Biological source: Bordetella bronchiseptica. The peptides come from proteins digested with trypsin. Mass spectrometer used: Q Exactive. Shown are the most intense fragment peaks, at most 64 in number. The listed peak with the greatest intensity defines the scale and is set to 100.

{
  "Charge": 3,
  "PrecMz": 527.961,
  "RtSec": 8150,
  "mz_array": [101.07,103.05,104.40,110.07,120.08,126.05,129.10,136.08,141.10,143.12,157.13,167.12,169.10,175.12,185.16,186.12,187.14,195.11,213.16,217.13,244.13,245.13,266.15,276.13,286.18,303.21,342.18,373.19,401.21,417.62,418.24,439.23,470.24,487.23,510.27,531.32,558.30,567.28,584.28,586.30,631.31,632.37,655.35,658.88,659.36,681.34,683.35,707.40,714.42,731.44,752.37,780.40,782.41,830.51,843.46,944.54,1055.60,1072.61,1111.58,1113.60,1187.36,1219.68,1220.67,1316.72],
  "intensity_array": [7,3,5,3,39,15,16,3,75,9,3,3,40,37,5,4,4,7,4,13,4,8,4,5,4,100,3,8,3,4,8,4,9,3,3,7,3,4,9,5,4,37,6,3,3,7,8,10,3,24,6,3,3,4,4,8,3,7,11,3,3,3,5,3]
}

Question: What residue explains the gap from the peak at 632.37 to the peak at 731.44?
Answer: The residue matching the gap of 99.07 is valine (V), residue mass 99.07.

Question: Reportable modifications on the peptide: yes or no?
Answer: Nope.

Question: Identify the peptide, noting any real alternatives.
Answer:
1) APPPFQNVVTLDKR (very high, 99%)

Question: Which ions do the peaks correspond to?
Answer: 101.07 (Q immonium) | 120.08 (F immonium) | 141.10 (a2) | 167.12 (int. PP-CO) | 169.10 (b2) | 175.12 (y1) | 195.11 (int. PP) | 217.13 (int. PF-CO) | 244.13 (int. DK) | 245.13 (int. PF) | 266.15 (b3) | 276.13 (int. FQ) | 286.18 (y2-NH3) | 303.21 (y2) | 342.18 (int. PPF) | 373.19 (int. PFQ) | 401.21 (y3-NH3) | 418.24 (y3) | 439.23 (int. PPPF) | 470.24 (int. PPFQ) | 487.23 (int. PFQN) | 510.27 (b5) | 531.32 (y4) | 584.28 (int. PPFQN) | 586.30 (int. PFQNV) | 632.37 (y5) | 681.34 (int. PPPFQN) | 683.35 (int. PPFQNV) | 707.40 (y12++) | 714.42 (y6-NH3) | 731.44 (y6) | 752.37 (b7) | 830.51 (y7) | 944.54 (y8) | 1072.61 (y9) | 1219.68 (y10)